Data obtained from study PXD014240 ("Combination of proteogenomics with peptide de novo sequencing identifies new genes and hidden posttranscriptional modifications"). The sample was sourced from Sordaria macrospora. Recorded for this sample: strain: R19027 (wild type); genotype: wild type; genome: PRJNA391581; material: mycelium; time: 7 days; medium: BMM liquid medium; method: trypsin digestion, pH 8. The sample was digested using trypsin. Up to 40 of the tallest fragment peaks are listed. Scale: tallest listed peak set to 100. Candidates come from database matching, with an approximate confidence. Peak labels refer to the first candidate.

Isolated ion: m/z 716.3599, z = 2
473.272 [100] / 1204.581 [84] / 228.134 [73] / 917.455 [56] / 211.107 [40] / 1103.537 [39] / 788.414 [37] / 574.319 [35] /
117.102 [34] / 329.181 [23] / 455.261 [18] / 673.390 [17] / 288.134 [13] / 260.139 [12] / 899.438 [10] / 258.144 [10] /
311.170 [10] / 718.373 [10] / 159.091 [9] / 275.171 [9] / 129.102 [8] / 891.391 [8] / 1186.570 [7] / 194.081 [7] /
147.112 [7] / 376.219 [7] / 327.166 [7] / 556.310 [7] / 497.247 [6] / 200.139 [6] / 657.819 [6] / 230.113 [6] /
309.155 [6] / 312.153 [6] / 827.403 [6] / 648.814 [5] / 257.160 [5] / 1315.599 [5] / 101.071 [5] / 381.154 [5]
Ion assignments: {"y1 +K": 147.112, "y2 +Q": 275.171, "y3 +T": 376.219, "y4 +P": 473.272, "y5 +T": 574.319, "y6 +V": 673.390, "y7 +D": 788.414, "y8 +E": 917.455, "y9 +W": 1103.537, "y10 +T": 1204.581, "b2 +VQ": 228.134, "b3 +T": 329.181, "y1-H2O": 129.102, "y2-H2O": 257.160, "y2-NH3": 258.144, "y4-H2O": 455.261, "y5-H2O": 556.310, "y8-H2O": 899.438, "y10-H2O": 1186.570, "y11-H2O^2": 657.819, "b2-NH3": 211.107, "b3-H2O": 311.170, "b3-NH3": 312.153, "b4-H2O": 497.247, "a2": 200.139, "int(QT)": 230.113, "int(TW-CO)": 260.139, "int(TW)": 288.134, "int(PTQ-H2O)": 309.155, "int(PTQ)": 327.166, "imm(Q)": 101.071, "imm(W)": 159.091}
Match: VQTWEDVTPTQK [almost certain]
Modified residues: none
Molecular formula: C63H98N16O22
Error: +0.8 ppm
Matched intensity: 90%
Cleavages seen: 10 of 11
From protein: t-SNARE coiled-coil homology domain-containing protein (SMACR_06768, A0A8S8ZRT6)
Species: Sordaria macrospora
Observed mass: 1430.705 Da
Order not shown by the fragments: V1-Q2